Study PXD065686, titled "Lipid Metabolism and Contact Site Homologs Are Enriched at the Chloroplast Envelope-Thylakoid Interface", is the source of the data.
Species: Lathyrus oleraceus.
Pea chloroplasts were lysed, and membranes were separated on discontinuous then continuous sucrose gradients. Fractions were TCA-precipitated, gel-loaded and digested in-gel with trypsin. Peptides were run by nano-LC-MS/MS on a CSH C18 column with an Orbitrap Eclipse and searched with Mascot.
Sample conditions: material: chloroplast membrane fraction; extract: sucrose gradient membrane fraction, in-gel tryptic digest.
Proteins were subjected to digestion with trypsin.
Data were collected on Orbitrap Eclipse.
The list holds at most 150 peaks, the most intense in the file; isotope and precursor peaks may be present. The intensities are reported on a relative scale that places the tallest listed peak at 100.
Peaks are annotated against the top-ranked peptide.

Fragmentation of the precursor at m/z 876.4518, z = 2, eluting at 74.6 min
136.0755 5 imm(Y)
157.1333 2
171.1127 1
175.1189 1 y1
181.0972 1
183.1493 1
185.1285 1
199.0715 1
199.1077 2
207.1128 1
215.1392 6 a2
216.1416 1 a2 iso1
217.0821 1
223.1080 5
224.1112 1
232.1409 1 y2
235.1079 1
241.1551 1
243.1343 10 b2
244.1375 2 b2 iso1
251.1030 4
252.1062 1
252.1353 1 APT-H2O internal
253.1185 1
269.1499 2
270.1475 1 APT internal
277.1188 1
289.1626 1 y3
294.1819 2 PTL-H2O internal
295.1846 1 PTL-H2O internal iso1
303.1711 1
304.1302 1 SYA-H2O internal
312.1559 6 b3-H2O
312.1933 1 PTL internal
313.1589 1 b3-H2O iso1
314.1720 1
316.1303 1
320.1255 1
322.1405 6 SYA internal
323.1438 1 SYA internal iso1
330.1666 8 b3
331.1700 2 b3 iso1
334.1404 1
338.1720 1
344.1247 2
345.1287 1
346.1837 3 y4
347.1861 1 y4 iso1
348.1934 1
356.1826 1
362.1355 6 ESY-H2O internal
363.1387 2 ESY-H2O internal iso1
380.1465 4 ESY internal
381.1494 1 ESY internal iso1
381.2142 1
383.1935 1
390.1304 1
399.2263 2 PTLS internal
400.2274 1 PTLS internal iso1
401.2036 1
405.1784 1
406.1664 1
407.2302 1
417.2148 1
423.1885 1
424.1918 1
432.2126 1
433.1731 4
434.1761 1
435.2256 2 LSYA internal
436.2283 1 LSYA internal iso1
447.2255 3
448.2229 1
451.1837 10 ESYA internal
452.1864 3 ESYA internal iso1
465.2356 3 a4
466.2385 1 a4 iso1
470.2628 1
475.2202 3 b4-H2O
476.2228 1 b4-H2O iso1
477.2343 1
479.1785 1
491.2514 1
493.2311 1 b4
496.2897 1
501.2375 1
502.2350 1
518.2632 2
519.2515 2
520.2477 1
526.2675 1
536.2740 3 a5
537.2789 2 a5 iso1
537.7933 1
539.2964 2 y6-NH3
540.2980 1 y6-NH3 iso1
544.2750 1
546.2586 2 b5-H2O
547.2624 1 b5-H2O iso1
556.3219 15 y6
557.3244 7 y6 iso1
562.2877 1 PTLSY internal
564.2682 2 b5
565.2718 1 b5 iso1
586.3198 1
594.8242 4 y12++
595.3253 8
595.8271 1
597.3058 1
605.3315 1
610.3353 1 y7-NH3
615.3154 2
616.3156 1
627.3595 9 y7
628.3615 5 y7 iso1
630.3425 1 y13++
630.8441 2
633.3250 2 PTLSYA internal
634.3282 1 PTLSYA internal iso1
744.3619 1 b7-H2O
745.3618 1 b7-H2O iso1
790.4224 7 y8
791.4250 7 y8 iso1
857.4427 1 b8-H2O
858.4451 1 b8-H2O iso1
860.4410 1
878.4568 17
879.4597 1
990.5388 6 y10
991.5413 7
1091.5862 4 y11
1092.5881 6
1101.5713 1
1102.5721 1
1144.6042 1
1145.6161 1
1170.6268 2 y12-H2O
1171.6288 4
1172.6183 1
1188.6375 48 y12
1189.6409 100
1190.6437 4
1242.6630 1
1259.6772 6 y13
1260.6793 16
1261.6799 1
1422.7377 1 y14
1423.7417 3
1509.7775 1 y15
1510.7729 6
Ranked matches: {"IESYAPTLSYAPIGGGR": 0.99}
Formula: C79H122N20O25; Theoretical neutral mass: 1750.8890 Da; Share of listed intensity explained: 49%; Bond coverage: 13 of 16; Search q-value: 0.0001; Source protein: Protein FLUORESCENT IN BLUE LIGHT, chloroplastic (KIW84_045689, A0A9D5AX20); Neutral mass: 1750.889 Da; Order not shown by the fragments: I1-E2, L8-S9, P12-I13